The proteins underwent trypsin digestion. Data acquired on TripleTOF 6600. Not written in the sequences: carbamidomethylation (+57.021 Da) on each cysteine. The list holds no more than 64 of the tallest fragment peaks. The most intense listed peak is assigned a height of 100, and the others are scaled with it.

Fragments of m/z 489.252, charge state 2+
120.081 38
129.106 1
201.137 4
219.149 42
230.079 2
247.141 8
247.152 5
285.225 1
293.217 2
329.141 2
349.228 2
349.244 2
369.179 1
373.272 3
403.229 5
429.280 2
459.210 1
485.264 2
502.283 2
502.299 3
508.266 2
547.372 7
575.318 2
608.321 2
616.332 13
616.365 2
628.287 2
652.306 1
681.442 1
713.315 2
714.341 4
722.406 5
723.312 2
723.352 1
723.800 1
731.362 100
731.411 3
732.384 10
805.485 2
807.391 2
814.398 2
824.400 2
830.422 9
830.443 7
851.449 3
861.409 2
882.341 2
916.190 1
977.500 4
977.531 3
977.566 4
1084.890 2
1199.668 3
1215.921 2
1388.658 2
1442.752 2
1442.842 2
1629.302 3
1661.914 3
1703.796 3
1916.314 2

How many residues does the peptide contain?
Residue count: 8.

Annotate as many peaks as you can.
731.362: y6; 219.149: a2; 120.081: imm. F; 616.332: y5; 247.141: b2; 830.443: y7; 403.229: y3; 977.500: p; 714.341: y6-NH3; 502.299: y4; 329.141: internal-VDN; 485.264: y4-NH3

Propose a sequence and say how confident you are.
FVDNVEVR
Match probability: 0.99
Could also be: none

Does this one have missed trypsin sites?
No, none.

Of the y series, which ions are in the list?
y3, y4, y5, y6 and y7.

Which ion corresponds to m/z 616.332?
The identity of the m/z 616.332 peak is y5: the last 5 residues (NVEVR), charge 1+.